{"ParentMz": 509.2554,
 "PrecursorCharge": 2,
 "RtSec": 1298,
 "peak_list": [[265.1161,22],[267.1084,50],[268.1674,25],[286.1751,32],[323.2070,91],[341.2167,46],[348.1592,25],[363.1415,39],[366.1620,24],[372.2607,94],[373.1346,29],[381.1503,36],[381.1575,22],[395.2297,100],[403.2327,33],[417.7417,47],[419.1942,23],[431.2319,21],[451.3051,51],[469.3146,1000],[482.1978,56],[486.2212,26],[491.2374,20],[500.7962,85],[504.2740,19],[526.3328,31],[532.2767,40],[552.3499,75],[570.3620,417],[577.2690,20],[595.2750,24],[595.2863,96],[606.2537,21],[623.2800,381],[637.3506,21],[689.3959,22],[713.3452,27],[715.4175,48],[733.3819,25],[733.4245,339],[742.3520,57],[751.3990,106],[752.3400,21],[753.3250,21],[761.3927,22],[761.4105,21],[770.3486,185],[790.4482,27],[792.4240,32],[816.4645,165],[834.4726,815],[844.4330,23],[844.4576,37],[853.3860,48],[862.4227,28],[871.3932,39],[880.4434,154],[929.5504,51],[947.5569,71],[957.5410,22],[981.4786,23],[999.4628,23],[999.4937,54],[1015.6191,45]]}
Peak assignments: y3 at 395.2297, y5 at 637.3506, y6 at 751.3990, y7 at 880.4434, b2 at 267.1084, b3 at 381.1503, b5 at 623.2800, b6 at 770.3486, b7 at 871.3932, y6-H2O at 733.3819, y7-H2O at 862.4227, b3-H2O at 363.1415, b5-NH3 at 606.2537, b6-H2O at 752.3400, b6-NH3 at 753.3250, b7-H2O at 853.3860, a5 at 595.2863, a6 at 742.3520, int ENE at 373.1346, int ENEI at 486.2212
Top hit: HENEIFTK
How sure: confident, 99%
Alternatives: nothing close
Precursor mass error: +3.5 ppm; Intensity explained: 26%; Backbone bonds with an ion: 6 of 7; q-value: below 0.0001; Neutral mass: 1016.496 Da; Order taken from the database: E4-I5

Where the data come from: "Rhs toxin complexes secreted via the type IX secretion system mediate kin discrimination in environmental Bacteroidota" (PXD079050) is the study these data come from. Sample: Chryseobacterium nematophagum. The digestion used trypsin. The measurements were made on timsTOF HT.